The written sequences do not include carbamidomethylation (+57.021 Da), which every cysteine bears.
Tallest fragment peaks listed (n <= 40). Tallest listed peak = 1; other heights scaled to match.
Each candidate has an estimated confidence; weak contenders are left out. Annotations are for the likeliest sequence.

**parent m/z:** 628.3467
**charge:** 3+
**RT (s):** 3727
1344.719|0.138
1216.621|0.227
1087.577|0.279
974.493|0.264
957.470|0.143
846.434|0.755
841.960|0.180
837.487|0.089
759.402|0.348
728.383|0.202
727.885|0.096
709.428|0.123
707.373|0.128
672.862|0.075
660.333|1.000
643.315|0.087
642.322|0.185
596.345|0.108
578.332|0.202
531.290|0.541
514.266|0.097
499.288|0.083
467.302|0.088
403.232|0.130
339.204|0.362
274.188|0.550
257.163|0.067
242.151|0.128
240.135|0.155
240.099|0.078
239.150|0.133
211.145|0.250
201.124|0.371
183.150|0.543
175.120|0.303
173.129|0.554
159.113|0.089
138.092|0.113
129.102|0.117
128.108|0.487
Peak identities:
mz,ion
128.108,a1
175.120,y1
242.151,int LQ
257.163,y2-NH3
274.188,y2
403.232,y3
499.288,int KELQ
514.266,y4-NH3
531.290,y4
642.322,y5-H2O
660.333,y5
672.862,y11 2+
707.373,y12-H2O 2+
759.402,y6
846.434,y7
957.470,y8-NH3
974.493,y8
1087.577,y9
1216.621,y10
1344.719,y11
Leading candidate: (+42.01)-IPKASKELQSVEQEVR - 98%
Chemical formula: C81H139N23O28; Mass error: +1.2 ppm; Share of listed intensity explained: 60%; Protein match: FAST kinase domain-containing protein 4 (TBRG4, Q969Z0); Position in protein: 158-173; Order not shown by the fragments: I1-S5

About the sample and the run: Species: Homo sapiens. Fragmentation was carried out by HCD.